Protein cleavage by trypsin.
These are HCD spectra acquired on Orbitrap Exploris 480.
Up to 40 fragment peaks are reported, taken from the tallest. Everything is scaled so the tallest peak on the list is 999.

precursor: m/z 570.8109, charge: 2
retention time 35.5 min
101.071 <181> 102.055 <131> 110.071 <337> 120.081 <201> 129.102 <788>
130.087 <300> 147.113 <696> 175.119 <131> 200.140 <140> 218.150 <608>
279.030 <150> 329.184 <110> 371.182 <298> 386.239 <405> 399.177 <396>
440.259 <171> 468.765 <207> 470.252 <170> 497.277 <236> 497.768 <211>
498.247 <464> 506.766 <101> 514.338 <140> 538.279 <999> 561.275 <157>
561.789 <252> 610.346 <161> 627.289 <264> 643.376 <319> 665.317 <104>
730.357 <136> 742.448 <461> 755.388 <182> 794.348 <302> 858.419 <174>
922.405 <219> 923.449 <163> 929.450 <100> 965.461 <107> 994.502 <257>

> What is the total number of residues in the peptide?
Residue count: 11.

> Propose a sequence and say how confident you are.
- FGGHVEKPAAK | 0.99

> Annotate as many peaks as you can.
102.055 imm E, 110.071 imm H, 120.081 imm F, 129.102 y1-H2O, 130.087 y1-NH3, 147.113 y1, 200.140 y2-H2O, 218.150 y2, 371.182 a4, 386.239 y4, 399.177 b4, 440.259 y8²⁺, 468.765 y9²⁺, 470.252 a5, 497.277 y10²⁺, 498.247 b5, 514.338 y5, 627.289 b6, 643.376 y6, 742.448 y7, 755.388 b7, 994.502 b10

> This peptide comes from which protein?
6-phosphogluconate dehydrogenase, decarboxylating (gntZ, Q1MC44, Rhizobium johnstonii), residues 379 to 389; it is shared, with other genes numbering 5.

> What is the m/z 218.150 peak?
Peak at m/z 218.150, assigned y2: the last 2 residues (AK), charge 1+.